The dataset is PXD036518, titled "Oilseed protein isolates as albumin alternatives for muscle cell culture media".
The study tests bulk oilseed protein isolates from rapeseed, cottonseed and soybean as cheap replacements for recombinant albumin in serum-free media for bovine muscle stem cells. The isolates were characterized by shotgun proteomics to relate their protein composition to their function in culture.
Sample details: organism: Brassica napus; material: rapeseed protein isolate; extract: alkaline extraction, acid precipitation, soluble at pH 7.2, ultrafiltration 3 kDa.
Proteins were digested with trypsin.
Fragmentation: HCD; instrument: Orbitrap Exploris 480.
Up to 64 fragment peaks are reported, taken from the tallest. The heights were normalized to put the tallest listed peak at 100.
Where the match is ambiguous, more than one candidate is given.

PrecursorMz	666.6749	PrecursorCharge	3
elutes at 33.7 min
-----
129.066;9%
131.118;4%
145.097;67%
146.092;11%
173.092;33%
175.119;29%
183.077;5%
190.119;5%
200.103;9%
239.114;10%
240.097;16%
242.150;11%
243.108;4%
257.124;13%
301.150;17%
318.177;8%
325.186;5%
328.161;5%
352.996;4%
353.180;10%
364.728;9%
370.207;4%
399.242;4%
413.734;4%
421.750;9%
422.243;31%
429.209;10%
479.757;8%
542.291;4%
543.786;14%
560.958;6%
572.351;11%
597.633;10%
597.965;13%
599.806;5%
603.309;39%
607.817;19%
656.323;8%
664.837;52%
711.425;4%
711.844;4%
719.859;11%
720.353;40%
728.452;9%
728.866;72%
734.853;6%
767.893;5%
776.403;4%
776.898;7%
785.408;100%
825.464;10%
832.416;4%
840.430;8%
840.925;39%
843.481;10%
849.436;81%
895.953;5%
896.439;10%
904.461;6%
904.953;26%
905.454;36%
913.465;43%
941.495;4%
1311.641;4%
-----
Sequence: TAQQLQNQEDNRGNIIR
Match probability: 0.99
Elemental formula: C80H136N30O30 | Calculated mass: 1997.0039 Da | Residues whose order the peaks leave open: T1-A2, E9-D10, G13-I16
Identified fragments: 175.119 (y1); 572.351 (y5); 728.452 (y6); 364.728 (y6 2+); 421.750 (y7 2+); 543.786 (y9 2+); 607.817 (y10 2+); 664.837 (y11 2+); 728.866 (y12 2+); 785.408 (y13 2+); 849.436 (y14 2+); 913.465 (y15 2+); 173.092 (b2); 301.150 (b3); 429.209 (b4); 542.291 (b5); 711.425 (y6-NH3); 825.464 (y7-NH3); 1311.641 (y11-NH3); 656.323 (y11-NH3 2+); 719.859 (y12-H2O 2+); 720.353 (y12-NH3 2+); 776.403 (y13-H2O 2+); 776.898 (y13-NH3 2+); 840.430 (y14-H2O 2+); 840.925 (y14-NH3 2+); 904.461 (y15-H2O 2+); 904.953 (y15-NH3 2+); 145.097 (a2); 200.103 (int(AQ)); 242.150 (int(QL)); 243.108 (int(QN)); 257.124 (int(QQ)); 328.161 (int(AQQ)); 370.207 (int(QQL)); 905.454 (y15-NH3 2+ M+1)